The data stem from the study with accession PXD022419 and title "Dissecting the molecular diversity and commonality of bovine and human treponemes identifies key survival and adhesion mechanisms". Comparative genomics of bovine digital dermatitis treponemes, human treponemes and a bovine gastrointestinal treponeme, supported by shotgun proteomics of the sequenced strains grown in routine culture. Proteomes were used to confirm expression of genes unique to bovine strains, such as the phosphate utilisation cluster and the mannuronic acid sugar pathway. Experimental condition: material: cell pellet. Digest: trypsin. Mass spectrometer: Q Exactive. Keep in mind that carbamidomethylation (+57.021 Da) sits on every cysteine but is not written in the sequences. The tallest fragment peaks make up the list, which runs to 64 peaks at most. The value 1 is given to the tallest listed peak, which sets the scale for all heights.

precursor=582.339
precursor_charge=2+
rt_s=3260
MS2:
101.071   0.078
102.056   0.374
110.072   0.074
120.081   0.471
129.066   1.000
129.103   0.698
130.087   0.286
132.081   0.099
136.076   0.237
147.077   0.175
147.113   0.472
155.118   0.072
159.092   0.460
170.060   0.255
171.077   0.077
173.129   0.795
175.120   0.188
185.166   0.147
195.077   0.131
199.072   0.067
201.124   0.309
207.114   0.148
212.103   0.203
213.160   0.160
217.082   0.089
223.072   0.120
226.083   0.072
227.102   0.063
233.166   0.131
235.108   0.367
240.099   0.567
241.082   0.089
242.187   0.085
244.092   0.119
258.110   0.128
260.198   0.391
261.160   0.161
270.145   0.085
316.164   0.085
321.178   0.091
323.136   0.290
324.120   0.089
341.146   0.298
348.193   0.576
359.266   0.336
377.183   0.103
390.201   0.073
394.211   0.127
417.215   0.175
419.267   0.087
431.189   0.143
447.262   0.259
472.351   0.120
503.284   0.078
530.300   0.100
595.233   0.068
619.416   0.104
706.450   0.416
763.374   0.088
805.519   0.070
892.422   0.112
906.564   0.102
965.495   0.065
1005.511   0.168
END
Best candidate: EQTVSFIVLK
ID confidence: 99%
Modifications: none
Share of listed intensity explained: 43%
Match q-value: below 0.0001
Protein: AMP-dependent synthetase/ligase domain-containing protein (HMPREF9195_00713, A0AA87NSS9)
Precursor neutral mass: 1162.663 Da
Residues the ladder does not order: E1-Q2
Peak identities: y1 (147.113), y2 (260.198), y3 (359.266), y4 (472.351), y5 (619.416), y6 (706.450), y7 (805.519), y8 (906.564), b2 (258.110), y1-H2O (129.103), y1-NH3 (130.087), y2-H2O (242.187), b2-H2O (240.099), b2-NH3 (241.082), b3-H2O (341.146), a1 (102.056), int SFI (348.193), int VSFI (447.262), immonium Q (101.071), immonium F (120.081)